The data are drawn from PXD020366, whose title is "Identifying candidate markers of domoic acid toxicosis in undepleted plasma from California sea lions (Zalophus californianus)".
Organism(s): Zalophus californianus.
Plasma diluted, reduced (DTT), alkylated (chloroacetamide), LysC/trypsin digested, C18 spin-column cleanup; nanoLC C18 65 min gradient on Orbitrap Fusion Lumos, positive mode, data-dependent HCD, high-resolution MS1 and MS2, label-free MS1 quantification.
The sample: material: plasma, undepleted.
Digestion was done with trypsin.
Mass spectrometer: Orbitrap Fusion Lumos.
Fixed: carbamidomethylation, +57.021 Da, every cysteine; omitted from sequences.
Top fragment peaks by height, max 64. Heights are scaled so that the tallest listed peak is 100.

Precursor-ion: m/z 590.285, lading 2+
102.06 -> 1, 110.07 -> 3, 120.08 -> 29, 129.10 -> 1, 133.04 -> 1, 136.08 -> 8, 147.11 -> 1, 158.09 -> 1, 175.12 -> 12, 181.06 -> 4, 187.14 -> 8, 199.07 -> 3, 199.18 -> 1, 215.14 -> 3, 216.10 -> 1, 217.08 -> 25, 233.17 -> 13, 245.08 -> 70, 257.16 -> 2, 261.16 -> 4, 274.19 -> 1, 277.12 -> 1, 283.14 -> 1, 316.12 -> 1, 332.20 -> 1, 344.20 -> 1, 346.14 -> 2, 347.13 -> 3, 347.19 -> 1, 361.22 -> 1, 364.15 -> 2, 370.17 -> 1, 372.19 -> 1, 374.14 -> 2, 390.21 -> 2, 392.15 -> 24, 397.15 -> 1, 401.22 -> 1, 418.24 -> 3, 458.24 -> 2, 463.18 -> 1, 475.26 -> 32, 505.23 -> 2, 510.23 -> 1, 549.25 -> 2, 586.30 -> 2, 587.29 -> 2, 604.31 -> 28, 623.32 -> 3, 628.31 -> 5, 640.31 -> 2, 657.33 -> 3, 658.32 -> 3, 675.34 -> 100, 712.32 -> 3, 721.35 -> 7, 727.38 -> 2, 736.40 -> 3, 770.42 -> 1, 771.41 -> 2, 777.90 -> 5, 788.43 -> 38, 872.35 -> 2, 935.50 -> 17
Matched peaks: 102.06: immonium E, 120.08: immonium F, 158.09: y1-NH3, 175.12: y1, 217.08: a2, 233.17: internal FI-CO, 245.08: b2, 257.16: y2-NH3, 261.16: internal FI, 274.19: y2, 277.12: internal EF, 332.20: internal FIA, 344.20: y3-NH3, 361.22: y3, 364.15: a3, 374.14: b3-H2O, 392.15: b3, 401.22: y4-NH3, 418.24: y4, 458.24: y5-NH3, 475.26: y5, 505.23: b4, 586.30: y6-H2O, 604.31: y6, 657.33: y7-H2O, 658.32: y7-NH3, 675.34: y7, 770.42: y8-H2O, 771.41: y8-NH3, 788.43: y8, 935.50: y9
Proposed peptides:
#1 DEFIAEGGSVR, 99%
Mods: none | Molecular formula: C50H78N14O19 | Order taken from the database: D1-E2